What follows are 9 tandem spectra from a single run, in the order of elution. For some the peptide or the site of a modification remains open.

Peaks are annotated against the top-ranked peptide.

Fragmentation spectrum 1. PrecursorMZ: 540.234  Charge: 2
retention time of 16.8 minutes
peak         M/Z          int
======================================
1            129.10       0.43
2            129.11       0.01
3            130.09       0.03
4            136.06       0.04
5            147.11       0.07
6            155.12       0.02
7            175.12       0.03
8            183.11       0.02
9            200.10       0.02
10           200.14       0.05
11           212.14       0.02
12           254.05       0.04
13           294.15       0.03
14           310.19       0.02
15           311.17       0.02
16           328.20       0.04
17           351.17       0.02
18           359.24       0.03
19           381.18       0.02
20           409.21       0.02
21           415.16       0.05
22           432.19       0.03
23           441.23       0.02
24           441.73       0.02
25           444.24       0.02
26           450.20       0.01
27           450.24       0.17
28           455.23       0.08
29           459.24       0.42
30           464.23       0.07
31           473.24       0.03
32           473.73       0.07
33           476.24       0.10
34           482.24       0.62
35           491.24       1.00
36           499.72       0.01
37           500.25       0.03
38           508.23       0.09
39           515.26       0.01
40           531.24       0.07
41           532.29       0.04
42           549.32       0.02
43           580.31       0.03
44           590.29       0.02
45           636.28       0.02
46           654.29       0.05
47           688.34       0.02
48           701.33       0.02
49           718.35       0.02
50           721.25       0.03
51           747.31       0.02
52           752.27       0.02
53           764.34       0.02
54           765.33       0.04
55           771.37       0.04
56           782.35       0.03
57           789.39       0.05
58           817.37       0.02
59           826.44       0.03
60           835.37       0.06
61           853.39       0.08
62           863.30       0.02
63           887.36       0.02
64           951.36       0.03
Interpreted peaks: y1 (147.11) | y2 (294.15) | y3 (381.18) | y6 (752.27) | y8 (951.36) | b2 (200.14) | b3 (328.20) | b5 (532.29) | y1-H2O (129.10) | y1-NH3 (130.09) | y4-H3PO4 (450.20) | y6-H3PO4 (654.29) | y7-H3PO4 (782.35) | y7-NH3 (863.30) | y8-H3PO4 (853.39) | y8-CH4SO (887.36) | b2-NH3 (183.11) | b3-H2O (310.19) | b3-NH3 (311.17) | b5-NH3 (515.26) | b7-H3PO4 (688.34) | b8-H3PO4 (835.37) | parent-H3PO4 2+ (491.24) | parent-CH4SO 2+ (508.23)
ID: KAQGFS[+79.9663]SM[+15.9949]K, high, 95%
Mods: phosphorylation on S6 and oxidation on M8
Cleavages seen: 7 of 8
Protein's organism: Pseudomonas aeruginosa
Measured neutral mass: 1078.453 Da

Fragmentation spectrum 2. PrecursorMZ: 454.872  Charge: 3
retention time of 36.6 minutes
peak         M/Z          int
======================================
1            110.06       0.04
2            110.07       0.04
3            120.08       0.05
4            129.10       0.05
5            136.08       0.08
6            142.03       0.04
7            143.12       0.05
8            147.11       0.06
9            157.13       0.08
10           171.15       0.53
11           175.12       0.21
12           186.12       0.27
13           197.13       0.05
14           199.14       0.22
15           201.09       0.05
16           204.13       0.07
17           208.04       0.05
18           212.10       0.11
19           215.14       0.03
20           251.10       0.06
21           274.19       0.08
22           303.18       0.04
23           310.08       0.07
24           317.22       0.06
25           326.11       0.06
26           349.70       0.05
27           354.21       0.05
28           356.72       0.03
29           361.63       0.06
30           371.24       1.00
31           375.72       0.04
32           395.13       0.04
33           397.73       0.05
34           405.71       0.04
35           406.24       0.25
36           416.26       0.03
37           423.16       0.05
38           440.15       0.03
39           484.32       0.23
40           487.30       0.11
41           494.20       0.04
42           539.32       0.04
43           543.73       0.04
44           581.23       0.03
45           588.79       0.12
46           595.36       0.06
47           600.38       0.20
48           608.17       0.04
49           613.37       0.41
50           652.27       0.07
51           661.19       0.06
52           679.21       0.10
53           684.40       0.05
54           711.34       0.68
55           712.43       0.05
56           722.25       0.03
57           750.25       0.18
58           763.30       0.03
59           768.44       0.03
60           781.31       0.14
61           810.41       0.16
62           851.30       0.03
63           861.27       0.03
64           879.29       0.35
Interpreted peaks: y1 (175.12) | y2 (274.19) | y3 (371.24) | y3 2+ (186.12) | y4 (484.32) | y5 (613.37) | y6 (684.40) | b5 (608.17) | b6 (679.21) | b7 (750.25) | b8 (879.29) | b8 2+ (440.15) | y3-NH3 (354.21) | y5-H2O (595.36) | b4-H3PO4 (423.16) | b6-H3PO4 (581.23) | b6-H2O (661.19) | b7-H3PO4 (652.27) | b8-H3PO4 (781.31) | b8-H2O (861.27) | a7 (722.25) | a8 (851.30) | int PV (197.13) | int AE (201.09) | immonium H (110.07)
ID: SDT[+79.9663]HSAAELPVR, low, 55%; S[+79.9663]DTHSAAELPVR, very low, 35%; SDTHS[+79.9663]AAELPVR, very low, 10%
These differ only in where the modification sits.
Protein's organism: Pseudomonas aeruginosa
Measured neutral mass: 1361.594 Da

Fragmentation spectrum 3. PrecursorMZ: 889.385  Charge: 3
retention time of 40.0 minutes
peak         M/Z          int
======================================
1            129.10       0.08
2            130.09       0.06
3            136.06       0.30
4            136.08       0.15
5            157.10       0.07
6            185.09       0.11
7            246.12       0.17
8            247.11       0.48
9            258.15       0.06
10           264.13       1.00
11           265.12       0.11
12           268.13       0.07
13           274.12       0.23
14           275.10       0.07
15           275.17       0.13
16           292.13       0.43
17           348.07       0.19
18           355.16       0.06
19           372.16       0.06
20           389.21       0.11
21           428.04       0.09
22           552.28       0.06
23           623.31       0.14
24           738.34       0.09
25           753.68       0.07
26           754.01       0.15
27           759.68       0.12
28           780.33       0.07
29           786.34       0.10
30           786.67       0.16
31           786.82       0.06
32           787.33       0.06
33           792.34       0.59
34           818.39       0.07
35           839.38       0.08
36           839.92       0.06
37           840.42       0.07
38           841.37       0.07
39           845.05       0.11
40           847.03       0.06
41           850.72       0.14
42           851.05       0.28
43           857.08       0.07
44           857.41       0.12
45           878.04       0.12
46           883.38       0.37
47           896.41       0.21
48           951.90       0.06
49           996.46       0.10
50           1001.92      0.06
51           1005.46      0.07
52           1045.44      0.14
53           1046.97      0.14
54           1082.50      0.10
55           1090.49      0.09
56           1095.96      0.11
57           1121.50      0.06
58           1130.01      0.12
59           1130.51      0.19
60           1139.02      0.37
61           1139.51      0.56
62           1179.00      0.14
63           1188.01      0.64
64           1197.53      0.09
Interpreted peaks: y2 (275.17) | y3 (389.21) | y4 (552.28) | y5 (623.31) | y6 (738.34) | y7 (839.38) | y8 (896.41) | y10 (1082.50) | y11 (1197.53) | y14 2+ (786.82) | y18 2+ (1001.92) | y19 2+ (1045.44) | y20 2+ (1095.96) | y22 2+ (1188.01) | y22 3+ (792.34) | b2 (292.13) | y1-H2O (129.10) | y1-NH3 (130.09) | y2-NH3 (258.15) | y4-NH3 2+ (268.13) | y19-H3PO4 2+ (996.46) | y20-H3PO4 2+ (1046.97) | y22-H3PO4 2+ (1139.02) | y22-H2O 2+ (1179.00) | b2-H2O (274.12) | b2-NH3 (275.10) | b3-NH3 (372.16) | a2 (264.13) | parent-H2O 3+ (883.38) | int VG (157.10) | int PS (185.09) | immonium Y (136.08) | y14 2+ M+1 (787.33) | y22-H3PO4 2+ M+1 (1139.51)
ID: QYPSTSTTVEGHT[+79.9663]DSVGTDAYNQK, high, 90%; QYPSTSTTVEGHTDS[+79.9663]VGTDAYNQK, very low, 5%
These differ only in where the modification sits.
Mods: phosphorylation on T13
Cleavages seen: 14 of 23
Protein's organism: Pseudomonas aeruginosa
Measured neutral mass: 2665.133 Da

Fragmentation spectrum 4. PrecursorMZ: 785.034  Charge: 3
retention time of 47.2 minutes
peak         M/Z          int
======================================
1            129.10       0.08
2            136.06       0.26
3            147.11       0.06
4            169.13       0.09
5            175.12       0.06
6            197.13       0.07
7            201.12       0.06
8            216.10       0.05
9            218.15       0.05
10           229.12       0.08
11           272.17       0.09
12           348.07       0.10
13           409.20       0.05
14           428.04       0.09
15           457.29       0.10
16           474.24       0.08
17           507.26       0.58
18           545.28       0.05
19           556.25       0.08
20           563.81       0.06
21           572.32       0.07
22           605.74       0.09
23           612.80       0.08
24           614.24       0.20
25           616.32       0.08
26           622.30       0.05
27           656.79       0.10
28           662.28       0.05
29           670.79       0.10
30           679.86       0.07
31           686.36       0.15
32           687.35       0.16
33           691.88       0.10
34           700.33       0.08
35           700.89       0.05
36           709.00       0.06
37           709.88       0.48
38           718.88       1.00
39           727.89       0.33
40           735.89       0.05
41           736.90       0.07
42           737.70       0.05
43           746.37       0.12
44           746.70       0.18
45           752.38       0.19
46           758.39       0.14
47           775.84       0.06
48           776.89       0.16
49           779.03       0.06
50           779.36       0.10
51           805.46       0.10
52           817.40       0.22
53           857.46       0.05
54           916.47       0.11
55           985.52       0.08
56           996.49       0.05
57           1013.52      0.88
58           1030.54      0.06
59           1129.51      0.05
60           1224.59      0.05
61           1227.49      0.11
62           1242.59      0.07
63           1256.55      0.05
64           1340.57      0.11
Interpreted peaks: y1 (175.12) | y2 (272.17) | y4 (457.29) | y5 (572.32) | y6 (686.36) | y7 (817.40) | y7 2+ (409.20) | y8 (916.47) | y9 (1013.52) | y9 2+ (507.26) | y10 2+ (563.81) | y20 3+ (709.00) | b2 (229.12) | b12 (1227.49) | b12 2+ (614.24) | b13 (1340.57) | b13 2+ (670.79) | y9-NH3 (996.49) | b12-H3PO4 (1129.51) | b12-NH3 2+ (605.74) | b13-H3PO4 (1242.59) | b13-NH3 2+ (662.28) | a2 (201.12) | parent-H3PO4 3+ (752.38) | parent-H2O 3+ (779.03) | parent-NH3 3+ (779.36) | int PV-CO (169.13) | int PV (197.13) | int GTG (216.10)
ID: LDGTSDKT[+79.9663]GTGNLPVMNDGKPR, very low, 25%; LDGTS[+79.9663]DKTGTGNLPVMNDGKPR, very low, 25%; LDGT[+79.9663]SDKTGTGNLPVMNDGKPR, very low, 20%; LDGTSDKTGT[+79.9663]GNLPVMNDGKPR, very low, 20%
These differ only in where the modification sits.
Protein's organism: Pseudomonas aeruginosa
Measured neutral mass: 2352.080 Da

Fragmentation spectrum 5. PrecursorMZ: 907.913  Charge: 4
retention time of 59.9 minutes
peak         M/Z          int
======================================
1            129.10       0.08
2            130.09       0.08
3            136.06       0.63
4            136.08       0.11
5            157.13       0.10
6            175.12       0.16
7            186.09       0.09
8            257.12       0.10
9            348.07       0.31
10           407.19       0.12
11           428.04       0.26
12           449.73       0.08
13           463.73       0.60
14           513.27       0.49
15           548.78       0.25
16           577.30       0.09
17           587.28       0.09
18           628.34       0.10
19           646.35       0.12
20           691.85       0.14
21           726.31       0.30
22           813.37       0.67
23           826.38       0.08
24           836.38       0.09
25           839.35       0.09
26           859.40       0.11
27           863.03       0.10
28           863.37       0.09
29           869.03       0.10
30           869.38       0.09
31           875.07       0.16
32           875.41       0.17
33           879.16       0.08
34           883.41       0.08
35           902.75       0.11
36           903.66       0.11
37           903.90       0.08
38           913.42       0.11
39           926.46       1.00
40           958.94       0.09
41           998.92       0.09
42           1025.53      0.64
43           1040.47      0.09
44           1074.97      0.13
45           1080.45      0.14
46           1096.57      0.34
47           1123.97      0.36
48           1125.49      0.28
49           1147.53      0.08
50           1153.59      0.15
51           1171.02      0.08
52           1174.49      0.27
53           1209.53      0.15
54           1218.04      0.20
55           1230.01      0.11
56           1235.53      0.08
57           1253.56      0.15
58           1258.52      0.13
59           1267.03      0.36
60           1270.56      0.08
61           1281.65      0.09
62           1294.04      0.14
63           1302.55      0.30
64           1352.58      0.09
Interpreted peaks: y1 (175.12) | y6 (726.31) | y17 2+ (998.92) | y18 2+ (1080.45) | y19 2+ (1123.97) | y20 2+ (1174.49) | y22 2+ (1267.03) | y23 2+ (1302.55) | b5 (587.28) | b7 (813.37) | b7 2+ (407.19) | b8 (926.46) | b8 2+ (463.73) | b9 (1025.53) | b9 2+ (513.27) | b10 (1096.57) | b10 2+ (548.78) | b11 (1153.59) | b11 2+ (577.30) | b12 (1281.65) | b13 2+ (691.85) | y6-H3PO4 (628.34) | y19-H3PO4 2+ (1074.97) | y21-NH3 2+ (1230.01) | y22-H3PO4 2+ (1218.04) | y22-NH3 2+ (1258.52) | y23-H3PO4 2+ (1253.56) | y23-NH3 2+ (1294.04) | parent-H3PO4 4+ (883.41) | parent-NH3 4+ (903.66) | int GQ (186.09) | int AGQ (257.12) | immonium Y (136.08) | parent-NH3 4+ M+1 (903.90)
ID: LRDDSPELVAGQTSYEM[+15.9949]ATVEHEEAQPVS[+79.9663]STR, very low, 30%; LRDDSPELVAGQTSYEM[+15.9949]ATVEHEEAQPVSS[+79.9663]TR, very low, 25%; LRDDSPELVAGQTSYEM[+15.9949]ATVEHEEAQPVSST[+79.9663]R, very low, 20%; LRDDSPELVAGQTSYEM[+15.9949]AT[+79.9663]VEHEEAQPVSSTR, very low, 10%; anything else, very low, 15%
These differ only in where the modification sits.
Measured neutral mass: 3627.623 Da

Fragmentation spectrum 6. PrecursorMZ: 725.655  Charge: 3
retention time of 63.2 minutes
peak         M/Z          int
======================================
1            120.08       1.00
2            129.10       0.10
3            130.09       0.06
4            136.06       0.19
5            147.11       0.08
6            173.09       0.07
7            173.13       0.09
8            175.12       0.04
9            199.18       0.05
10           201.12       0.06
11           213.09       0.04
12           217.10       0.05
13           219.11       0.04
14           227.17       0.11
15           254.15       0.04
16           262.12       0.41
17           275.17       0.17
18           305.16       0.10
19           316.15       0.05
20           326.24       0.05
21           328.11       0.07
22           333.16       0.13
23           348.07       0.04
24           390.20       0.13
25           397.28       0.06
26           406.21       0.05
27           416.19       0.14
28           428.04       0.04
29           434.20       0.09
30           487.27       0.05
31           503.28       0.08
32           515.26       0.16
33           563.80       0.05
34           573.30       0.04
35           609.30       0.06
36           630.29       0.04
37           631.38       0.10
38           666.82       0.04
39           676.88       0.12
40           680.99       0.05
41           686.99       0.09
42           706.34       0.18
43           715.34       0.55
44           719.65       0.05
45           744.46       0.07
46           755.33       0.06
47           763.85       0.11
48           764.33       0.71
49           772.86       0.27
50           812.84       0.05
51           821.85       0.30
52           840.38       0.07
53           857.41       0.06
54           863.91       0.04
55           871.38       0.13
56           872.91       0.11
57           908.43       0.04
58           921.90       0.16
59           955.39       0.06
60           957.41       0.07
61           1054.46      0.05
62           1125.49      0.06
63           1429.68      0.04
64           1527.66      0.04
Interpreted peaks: y1 (147.11) | y3 (275.17) | y4 (390.20) | y5 (503.28) | y6 (631.38) | y7 (744.46) | y14 (1527.66) | y14 2+ (764.33) | y15 2+ (821.85) | y16 2+ (871.38) | y17 2+ (921.90) | y18 2+ (957.41) | b3 (262.12) | b4 (333.16) | b5 (434.20) | y1-H2O (129.10) | y1-NH3 (130.09) | y2-NH3 (201.12) | y12-H3PO4 2+ (609.30) | y13-H3PO4 2+ (666.82) | y14-H3PO4 (1429.68) | y14-H3PO4 2+ (715.34) | y14-H2O 2+ (755.33) | y15-H3PO4 2+ (772.86) | y15-H2O 2+ (812.84) | y17-H3PO4 2+ (872.91) | y18-H3PO4 2+ (908.43) | b5-H2O (416.19) | b6-H2O (515.26) | b7-H2O (630.29) | a4 (305.16) | a5 (406.21) | parent-H2O 3+ (719.65) | int AT (173.09) | int DP (213.09) | int FA (219.11) | int TVD (316.15) | int DPD (328.11) | immonium F (120.08)
ID: GGFATVDPDDSS[+79.9663]SDIKLDGAK, very low, 35%; GGFATVDPDDS[+79.9663]SSDIKLDGAK, very low, 35%; GGFATVDPDDSSS[+79.9663]DIKLDGAK, very low, 30%
These differ only in where the modification sits.
Protein's organism: Pseudomonas aeruginosa
Measured neutral mass: 2173.943 Da

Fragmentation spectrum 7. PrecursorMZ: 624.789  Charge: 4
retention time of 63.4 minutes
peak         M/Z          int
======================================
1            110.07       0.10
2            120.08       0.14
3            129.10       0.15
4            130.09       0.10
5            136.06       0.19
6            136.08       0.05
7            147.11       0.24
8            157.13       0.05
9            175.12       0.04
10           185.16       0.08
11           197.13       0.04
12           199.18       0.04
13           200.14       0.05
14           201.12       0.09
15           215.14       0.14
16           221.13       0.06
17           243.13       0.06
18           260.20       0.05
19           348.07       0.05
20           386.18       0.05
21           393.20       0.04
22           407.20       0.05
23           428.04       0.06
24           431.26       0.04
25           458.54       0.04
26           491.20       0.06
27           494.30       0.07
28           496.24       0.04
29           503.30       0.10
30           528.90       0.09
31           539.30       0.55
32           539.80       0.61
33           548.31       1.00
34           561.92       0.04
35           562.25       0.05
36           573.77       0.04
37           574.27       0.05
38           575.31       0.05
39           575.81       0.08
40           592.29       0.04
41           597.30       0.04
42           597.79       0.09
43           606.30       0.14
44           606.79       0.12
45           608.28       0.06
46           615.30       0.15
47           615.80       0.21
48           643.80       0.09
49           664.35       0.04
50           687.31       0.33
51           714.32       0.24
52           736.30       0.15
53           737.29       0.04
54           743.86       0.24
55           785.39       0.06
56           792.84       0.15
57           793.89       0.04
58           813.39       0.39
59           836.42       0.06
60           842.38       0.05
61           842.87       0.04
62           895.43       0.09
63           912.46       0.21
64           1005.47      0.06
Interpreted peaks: y1 (147.11) | y2 (260.20) | y4 (431.26) | y8 (895.43) | y10 2+ (573.77) | y13 2+ (736.30) | y13 3+ (491.20) | y14 2+ (792.84) | y14 3+ (528.90) | y15 2+ (842.38) | y15 3+ (561.92) | b3 (386.18) | b7 (714.32) | b8 (813.39) | b8 2+ (407.20) | b9 (912.46) | y1-H2O (129.10) | y1-NH3 (130.09) | y9-H2O 2+ (496.24) | y11-H3PO4 2+ (608.28) | y12-H3PO4 2+ (643.80) | y13-H3PO4 2+ (687.31) | y14-H3PO4 2+ (743.86) | a2 (221.13) | a8 (785.39) | immonium H (110.07) | immonium F (120.08) | y15 3+ M+1 (562.25) | y10 2+ M+1 (574.27)
ID: TFHAEAGVVISAS[+79.9663]HNPHDDNGIK, high, 95%
Mods: phosphorylation on S13
Cleavages seen: 10 of 22
Protein's organism: Pseudomonas aeruginosa
Measured neutral mass: 2495.127 Da

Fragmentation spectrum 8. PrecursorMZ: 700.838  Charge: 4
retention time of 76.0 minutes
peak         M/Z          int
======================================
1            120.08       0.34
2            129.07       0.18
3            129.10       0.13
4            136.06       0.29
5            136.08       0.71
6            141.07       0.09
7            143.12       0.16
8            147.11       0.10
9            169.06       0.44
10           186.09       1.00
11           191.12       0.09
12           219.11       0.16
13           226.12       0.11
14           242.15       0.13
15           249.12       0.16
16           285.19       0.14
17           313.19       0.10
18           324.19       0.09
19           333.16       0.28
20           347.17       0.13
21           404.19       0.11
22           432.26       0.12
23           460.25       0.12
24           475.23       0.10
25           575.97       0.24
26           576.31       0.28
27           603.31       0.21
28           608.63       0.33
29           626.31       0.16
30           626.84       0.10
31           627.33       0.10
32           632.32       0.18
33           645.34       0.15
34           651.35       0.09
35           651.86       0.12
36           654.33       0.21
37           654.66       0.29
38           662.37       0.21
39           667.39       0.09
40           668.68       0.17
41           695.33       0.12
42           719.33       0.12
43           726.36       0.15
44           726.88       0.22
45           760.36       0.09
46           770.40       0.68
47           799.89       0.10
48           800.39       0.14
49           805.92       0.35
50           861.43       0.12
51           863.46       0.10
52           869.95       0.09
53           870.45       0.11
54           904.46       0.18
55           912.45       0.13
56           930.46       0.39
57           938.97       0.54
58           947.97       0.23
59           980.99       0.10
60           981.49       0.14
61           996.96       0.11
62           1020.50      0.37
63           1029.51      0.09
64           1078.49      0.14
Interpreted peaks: y1 (147.11) | y6 (667.39) | y11 2+ (626.84) | y12 2+ (662.37) | y13 2+ (726.88) | y14 2+ (770.40) | y15 2+ (805.92) | y16 2+ (869.95) | y18 2+ (996.96) | y19 2+ (1078.49) | y19 3+ (719.33) | b2 (186.09) | b3 (333.16) | b4 (404.19) | b5 (475.23) | b7 (645.34) | y1-H2O (129.10) | y16-NH3 2+ (861.43) | y17-H3PO4 2+ (904.46) | y18-H3PO4 2+ (947.97) | y19-H3PO4 2+ (1029.51) | b2-NH3 (169.06) | b7-H2O (627.33) | int AG (129.07) | int FA-CO (191.12) | int FA (219.11) | int QL (242.15) | int QLA (313.19) | int QFA (347.17) | immonium F (120.08) | immonium Y (136.08) | y16 2+ M+1 (870.45)
ID: GQFAAGIYSS[+79.9663]QASEATYAHLHQLAAK, high, 90%; GQFAAGIYS[+79.9663]SQASEATYAHLHQLAAK, very low, 10%
These differ only in where the modification sits.
Mods: phosphorylation on S10
Cleavages seen: 14 of 25
Protein's organism: Pseudomonas aeruginosa
Measured neutral mass: 2799.323 Da

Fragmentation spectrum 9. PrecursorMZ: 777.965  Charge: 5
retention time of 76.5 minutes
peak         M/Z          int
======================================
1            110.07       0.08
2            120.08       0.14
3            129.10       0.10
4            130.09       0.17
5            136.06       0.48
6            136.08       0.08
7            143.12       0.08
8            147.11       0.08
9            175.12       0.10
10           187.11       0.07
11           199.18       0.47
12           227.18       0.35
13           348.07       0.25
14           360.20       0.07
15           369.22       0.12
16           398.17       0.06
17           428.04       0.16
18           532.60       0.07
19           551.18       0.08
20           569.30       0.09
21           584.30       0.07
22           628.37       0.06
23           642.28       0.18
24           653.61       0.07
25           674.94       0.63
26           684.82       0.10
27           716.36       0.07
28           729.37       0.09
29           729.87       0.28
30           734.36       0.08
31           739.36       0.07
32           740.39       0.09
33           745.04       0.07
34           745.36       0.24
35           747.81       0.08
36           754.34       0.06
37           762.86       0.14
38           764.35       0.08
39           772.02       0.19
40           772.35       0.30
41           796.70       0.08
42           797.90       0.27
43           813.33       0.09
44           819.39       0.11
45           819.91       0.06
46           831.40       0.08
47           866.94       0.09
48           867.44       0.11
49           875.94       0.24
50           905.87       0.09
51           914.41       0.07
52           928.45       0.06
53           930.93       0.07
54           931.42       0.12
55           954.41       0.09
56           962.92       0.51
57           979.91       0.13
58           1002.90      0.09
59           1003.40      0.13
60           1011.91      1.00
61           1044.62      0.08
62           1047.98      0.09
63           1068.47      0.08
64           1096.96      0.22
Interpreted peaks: y1 (175.12) | y4 (360.20) | y7 (734.36) | y9 (928.45) | y14 2+ (747.81) | y15 2+ (813.33) | y17 2+ (905.87) | y19 2+ (1011.91) | y19 3+ (674.94) | y21 2+ (1096.96) | b2 (227.18) | b10 (1044.62) | b15 2+ (740.39) | b16 2+ (797.90) | b18 2+ (875.94) | y15-H3PO4 2+ (764.35) | y18-H3PO4 2+ (914.41) | y19-H3PO4 2+ (962.92) | y19-CH4SO 2+ (979.91) | y19-H2O 2+ (1002.90) | y19-NH3 2+ (1003.40) | y21-H3PO4 2+ (1047.98) | b18-H2O 2+ (866.94) | b18-NH3 2+ (867.44) | a2 (199.18) | int PDGQ (398.17) | immonium H (110.07)
ID: LLATQPHGLISGSGM[+15.9949]DVGLPDGQMGNS[+79.9663]EVGHM[+15.9949]NLGAGR, high, 90%
Mods: oxidation on M15, phosphorylation on S27 and oxidation on M32
Cleavages seen: 14 of 37
Protein's organism: Pseudomonas aeruginosa
Measured neutral mass: 3884.789 Da

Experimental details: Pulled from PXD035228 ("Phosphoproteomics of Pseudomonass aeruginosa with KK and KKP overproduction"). Species of origin: Pseudomonas aeruginosa PAO1. Experimental condition: strain: PAO1; genotype: overexpression of pfkA-pfkB-pfpC (KKP) from pHERD20T; treatment: L-arabinose induction; medium: LB with ampicillin. The enzyme used for digestion was trypsin. Instrument: Q Exactive HF (fragmentation by HCD).